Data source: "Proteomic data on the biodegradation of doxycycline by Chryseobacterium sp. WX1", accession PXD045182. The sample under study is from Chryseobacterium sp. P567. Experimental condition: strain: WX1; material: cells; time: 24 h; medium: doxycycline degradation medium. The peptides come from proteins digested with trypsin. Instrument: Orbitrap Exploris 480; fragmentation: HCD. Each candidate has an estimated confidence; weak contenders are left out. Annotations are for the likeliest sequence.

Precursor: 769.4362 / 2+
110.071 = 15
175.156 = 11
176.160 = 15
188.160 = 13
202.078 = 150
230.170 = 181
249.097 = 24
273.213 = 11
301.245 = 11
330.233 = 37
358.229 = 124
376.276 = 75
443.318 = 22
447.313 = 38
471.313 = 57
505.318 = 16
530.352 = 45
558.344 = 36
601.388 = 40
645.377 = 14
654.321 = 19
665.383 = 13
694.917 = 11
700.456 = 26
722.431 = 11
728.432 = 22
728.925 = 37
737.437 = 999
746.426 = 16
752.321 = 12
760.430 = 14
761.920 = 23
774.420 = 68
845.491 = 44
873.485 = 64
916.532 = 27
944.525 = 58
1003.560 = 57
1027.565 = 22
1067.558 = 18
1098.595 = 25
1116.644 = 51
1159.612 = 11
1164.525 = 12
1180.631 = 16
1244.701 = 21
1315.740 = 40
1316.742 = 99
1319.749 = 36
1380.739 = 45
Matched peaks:
  376.276 y1+ +K[TMT6plex]
  447.313 y2+ +A
  665.383 y4+ +AM[Oxidation]
  1067.558 y8+
  358.229 b1+ +[TMT6plex]-Q
  471.313 b2+ +I
  558.344 b3+ +S
  645.377 b4+ +S
  774.420 b5+ +E
  873.485 b6+ +V
  944.525 b7+ +A
  601.388 y4-CH4SO+
  700.456 y5-CH4SO+
  1003.560 y8-CH4SO+
  1116.644 y9-CH4SO+
  1027.565 b8-CH4SO+
  1098.595 b9-CH4SO+
  330.233 a1+
  443.318 a2+
  530.352 a3+
  746.426 a5+
  845.491 a6+
  916.532 a7+
  737.437 precursor-CH4SO++
  760.430 precursor-H2O++
  230.170 tag ion
Top hit: [TMT6plex]-QISSEVAM[Oxidation]AK[TMT6plex] 99%
Chemical formula: C60[13C]8H118N14[15N]2O21S
Precursor error: -0.6 ppm
Bonds covered: 9 of 9
Neutral mass: 1536.858 Da